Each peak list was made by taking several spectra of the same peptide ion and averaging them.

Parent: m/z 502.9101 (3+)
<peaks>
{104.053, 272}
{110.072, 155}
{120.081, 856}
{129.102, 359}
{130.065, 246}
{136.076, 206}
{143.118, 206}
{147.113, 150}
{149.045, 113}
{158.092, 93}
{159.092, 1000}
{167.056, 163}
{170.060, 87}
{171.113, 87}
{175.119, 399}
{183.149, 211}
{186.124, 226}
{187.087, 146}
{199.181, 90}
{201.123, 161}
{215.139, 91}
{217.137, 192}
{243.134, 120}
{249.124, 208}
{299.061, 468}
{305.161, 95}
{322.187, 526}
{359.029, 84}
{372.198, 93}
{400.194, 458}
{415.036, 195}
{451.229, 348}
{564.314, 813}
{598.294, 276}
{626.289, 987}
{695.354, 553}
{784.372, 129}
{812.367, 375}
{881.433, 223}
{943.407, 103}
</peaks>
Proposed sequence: RNEPEWMLEFR
Conf.: very high, 99%
Modifications: none | Elemental formula: C67H99N19O19S | Explained intensity: 69% | Order not shown by the fragments: R1-E3
Ions assigned:
m/z 175.119: y1
m/z 322.187: y2
m/z 451.229: y3
m/z 564.314: y4
m/z 695.354: y5
m/z 881.433: y6
m/z 400.194: b3
m/z 249.124: b4++
m/z 626.289: b5
m/z 812.367: b6
m/z 943.407: b7
m/z 158.092: y1-NH3
m/z 305.161: y2-NH3
m/z 372.198: a3
m/z 598.294: a5
m/z 784.372: a6
m/z 215.139: internal LE-CO
m/z 243.134: internal LE
m/z 104.053: imm M
m/z 120.081: imm F
m/z 159.092: imm W

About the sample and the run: This one is from Escherichia coli. The fragments were produced by HCD.